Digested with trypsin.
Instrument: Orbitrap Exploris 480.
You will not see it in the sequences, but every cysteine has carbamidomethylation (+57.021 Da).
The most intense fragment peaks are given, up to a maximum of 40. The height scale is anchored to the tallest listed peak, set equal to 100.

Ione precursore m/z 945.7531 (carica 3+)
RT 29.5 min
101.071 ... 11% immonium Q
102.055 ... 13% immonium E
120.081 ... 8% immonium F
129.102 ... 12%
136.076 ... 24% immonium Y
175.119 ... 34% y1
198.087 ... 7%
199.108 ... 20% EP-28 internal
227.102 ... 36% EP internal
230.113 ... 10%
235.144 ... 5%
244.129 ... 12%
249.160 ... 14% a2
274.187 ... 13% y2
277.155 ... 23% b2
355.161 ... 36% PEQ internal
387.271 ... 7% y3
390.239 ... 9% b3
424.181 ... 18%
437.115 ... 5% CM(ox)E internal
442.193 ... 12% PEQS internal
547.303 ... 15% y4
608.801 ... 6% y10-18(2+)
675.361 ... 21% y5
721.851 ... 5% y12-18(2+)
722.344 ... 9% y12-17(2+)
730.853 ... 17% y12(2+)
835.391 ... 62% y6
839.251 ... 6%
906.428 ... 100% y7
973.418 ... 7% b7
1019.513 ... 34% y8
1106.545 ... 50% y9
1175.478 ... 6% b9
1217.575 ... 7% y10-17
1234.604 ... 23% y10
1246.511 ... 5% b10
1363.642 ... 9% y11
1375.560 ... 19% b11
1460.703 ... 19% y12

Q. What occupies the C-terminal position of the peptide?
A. Arginine (R)

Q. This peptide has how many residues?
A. Residue count: 23.

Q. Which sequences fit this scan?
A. YLLFCM(ox)EN(deam)SAEPEQSLACQCLVR
Posterior probability: 95%

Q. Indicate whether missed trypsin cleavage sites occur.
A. None were missed.

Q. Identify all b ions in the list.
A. b2, b3, b7, b9, b10 and b11.

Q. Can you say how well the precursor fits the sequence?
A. The calculated m/z comes out at 945.7534, for an error of -0.3 ppm.

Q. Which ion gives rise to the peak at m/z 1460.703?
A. At m/z 1460.703 the ion is y12, which denotes the last 12 residues (PEQSLACQCLVR), charge 1+.